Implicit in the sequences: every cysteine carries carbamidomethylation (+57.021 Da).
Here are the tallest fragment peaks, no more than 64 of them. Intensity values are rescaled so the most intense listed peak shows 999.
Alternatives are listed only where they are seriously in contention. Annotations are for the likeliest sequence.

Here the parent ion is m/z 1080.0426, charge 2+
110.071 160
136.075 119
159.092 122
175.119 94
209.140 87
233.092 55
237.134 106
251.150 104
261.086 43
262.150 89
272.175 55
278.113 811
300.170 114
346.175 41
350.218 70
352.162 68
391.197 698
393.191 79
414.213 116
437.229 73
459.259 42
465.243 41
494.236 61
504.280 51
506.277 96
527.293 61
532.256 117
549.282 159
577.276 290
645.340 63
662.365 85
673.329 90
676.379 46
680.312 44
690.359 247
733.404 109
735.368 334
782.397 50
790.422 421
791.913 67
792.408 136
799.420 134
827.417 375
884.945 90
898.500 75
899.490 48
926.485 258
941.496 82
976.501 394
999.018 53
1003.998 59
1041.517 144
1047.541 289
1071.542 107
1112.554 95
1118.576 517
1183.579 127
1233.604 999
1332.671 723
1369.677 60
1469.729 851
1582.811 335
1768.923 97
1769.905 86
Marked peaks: 1233.60 (y12), 1469.73 (y14), 278.11 (b2), 1332.67 (y13), 391.20 (b3), 1118.58 (y11), 790.42 (y8), 976.50 (y9), 827.42 (b6), 1582.81 (y15), 735.37 (y14++), 577.28 (b4), 1047.54 (y10), 926.49 (b7), 690.36 (b5), 110.07 (imm H), 549.28 (a4), 1041.52 (b8), 799.42 (a6), 1183.58 (b10), 159.09 (imm W), 136.08 (imm Y), 414.21 (internal NLW), 300.17 (internal LW), 733.40 (y7), 1071.54 (parent-NH3++), 237.13 (internal HV), 251.15 (internal LH), 506.28 (y4), 1112.55 (b9), 175.12 (y1), 884.95 (y16++), 673.33 (b5-NH3), 262.15 (y2), 209.14 (internal HV-CO), 662.37 (a5), 941.50 (y17++), 393.19 (y3), 437.23 (internal WLH), 350.22 (internal LHV), 352.16 (internal HVD), 791.91 (y15++), 527.29 (internal NLWL), 1369.68 (b11), 272.18 (internal LW-CO), 676.38 (y6), 261.09 (b2-NH3), 465.24 (internal LHVD)
Proposed peptides: {"YNLWLHVDAAWGGGLLMSR": 0.99}
Calculated monoisotopic mass: 2158.0782 Da
Mass error: -3.5 ppm
Intensity explained: 91%
Organism: Homo sapiens
Neutral mass: 2158.071 Da
Residues whose order the peaks leave open: Y1-N2, G14-L15

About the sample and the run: Source organism: Homo sapiens. Enzymatic digestion was performed using trypsin. Spectra were acquired by HCD fragmentation.